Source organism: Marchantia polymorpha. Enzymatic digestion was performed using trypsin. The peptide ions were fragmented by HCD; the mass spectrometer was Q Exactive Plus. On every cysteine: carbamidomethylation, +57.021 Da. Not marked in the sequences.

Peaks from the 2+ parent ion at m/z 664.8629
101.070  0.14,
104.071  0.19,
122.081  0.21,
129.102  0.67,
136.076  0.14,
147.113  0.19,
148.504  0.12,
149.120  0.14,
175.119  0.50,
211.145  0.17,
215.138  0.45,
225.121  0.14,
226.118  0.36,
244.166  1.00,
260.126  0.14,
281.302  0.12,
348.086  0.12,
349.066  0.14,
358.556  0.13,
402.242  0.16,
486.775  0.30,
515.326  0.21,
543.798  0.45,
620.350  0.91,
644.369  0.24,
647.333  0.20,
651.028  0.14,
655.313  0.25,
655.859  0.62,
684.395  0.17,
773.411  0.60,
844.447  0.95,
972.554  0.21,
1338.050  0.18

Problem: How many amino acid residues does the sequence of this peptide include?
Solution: The peptide is 11 residues long.

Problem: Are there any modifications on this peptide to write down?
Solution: No, none.

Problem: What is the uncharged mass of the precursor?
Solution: From (m/z − 1.00728) × 2 we get 1327.711 Da.

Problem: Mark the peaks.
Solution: 844.447 (y7), 655.859 (precursor-H2O++), 773.411 (y6), 175.119 (y1), 215.138 (a2), 543.798 (y9++), 486.775 (y8++), 644.369 (y5), 972.554 (y8), 515.326 (y4), 402.242 (y3), 101.070 (imm Q), 225.121 (b2-H2O)

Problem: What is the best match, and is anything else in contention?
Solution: EINKAEELVQR
Estimated confidence: 0.99
Also possible: -